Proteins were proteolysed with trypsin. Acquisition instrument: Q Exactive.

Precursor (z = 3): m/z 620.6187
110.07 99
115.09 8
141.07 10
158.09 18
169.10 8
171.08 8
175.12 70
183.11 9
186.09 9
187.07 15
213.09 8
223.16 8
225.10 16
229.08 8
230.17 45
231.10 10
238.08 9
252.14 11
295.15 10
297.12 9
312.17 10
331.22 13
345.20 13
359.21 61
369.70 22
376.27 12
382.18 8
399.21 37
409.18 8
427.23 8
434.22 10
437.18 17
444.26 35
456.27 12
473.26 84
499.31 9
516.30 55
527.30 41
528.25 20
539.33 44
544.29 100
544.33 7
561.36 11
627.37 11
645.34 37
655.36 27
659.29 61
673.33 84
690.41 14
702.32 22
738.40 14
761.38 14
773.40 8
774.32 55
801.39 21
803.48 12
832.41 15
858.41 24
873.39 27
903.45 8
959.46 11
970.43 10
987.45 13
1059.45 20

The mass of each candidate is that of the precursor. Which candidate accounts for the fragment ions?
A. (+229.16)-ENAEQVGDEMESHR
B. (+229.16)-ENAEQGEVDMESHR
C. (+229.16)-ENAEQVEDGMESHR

(+229.16)-ENAEQGEVDMESHR (B). The b and y ion matches total 10 for A, 14 for B and 10 for C.

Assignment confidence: 99%
Annotated peaks: [(110.07, "imm. H"), (158.09, "y1-NH3"), (175.12, "y1"), (186.09, "int NA"), (187.07, "int GE"), (225.10, "int SH"), (230.17, "intact tag"), (295.15, "y2-NH3"), (331.22, "a1"), (359.21, "b1"), (382.18, "y3-NH3"), (399.21, "y3"), (473.26, "b2"), (516.30, "a3"), (528.25, "y4"), (544.29, "b3"), (645.34, "a4"), (659.29, "y5"), (673.33, "b4"), (773.40, "a5"), (774.32, "y6"), (801.39, "b5"), (858.41, "b6"), (873.39, "y7"), (959.46, "a7"), (970.43, "b7-NH3"), (987.45, "b7"), (1059.45, "y9")]
Likely interfering peptide: (+229.16)-EPAQTEAAASTEPATR, charge 3, m/z 620.32; its peaks: y4 444.26, b2 456.27, b3 527.30, b4 655.36, y7 761.38, y8 832.41, y9 903.45